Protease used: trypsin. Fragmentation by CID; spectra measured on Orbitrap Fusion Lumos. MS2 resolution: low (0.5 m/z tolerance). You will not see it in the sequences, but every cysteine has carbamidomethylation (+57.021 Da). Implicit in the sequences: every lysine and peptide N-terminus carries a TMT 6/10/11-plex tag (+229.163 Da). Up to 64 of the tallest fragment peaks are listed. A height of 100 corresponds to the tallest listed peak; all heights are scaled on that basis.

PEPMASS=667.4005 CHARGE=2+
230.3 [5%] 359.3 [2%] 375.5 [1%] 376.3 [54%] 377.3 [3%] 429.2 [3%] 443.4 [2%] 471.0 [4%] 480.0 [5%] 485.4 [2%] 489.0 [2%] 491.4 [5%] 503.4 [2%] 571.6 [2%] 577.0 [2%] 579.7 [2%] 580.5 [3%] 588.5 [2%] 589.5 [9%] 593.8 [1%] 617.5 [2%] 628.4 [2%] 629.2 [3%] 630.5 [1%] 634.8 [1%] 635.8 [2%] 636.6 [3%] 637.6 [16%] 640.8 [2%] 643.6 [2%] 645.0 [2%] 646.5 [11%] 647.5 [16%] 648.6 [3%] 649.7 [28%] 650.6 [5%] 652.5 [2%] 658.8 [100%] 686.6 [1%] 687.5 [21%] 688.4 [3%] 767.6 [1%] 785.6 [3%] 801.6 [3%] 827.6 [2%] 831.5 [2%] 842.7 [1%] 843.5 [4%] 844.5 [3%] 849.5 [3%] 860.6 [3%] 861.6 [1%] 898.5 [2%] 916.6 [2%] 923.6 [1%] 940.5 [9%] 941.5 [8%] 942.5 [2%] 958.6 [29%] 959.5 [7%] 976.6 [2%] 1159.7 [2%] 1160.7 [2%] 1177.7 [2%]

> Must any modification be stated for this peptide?
No modifications to list.

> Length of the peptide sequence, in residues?
Peptide length = 7 residues.

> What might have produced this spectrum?
VRSDRDK - 0.95

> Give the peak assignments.
  658.8 precursor-H2O(2+)
  376.3 y1
  958.6 b6
  687.5 b4
  647.5 y3
  940.5 b6-H2O
  959.5 b6 13C
  491.4 y2
  843.5 b5
  377.3 y1 13C
  688.4 b4 13C
  844.5 b5 13C
  648.6 y3 13C
  849.5 y5
  503.4 y6(2+)
  485.4 b2

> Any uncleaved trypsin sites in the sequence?
2 skipped, after R2 and R5.

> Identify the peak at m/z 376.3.
m/z 376.3: y1, the last residue (K), charge 1+.

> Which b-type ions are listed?
b2, b4, b5 and b6.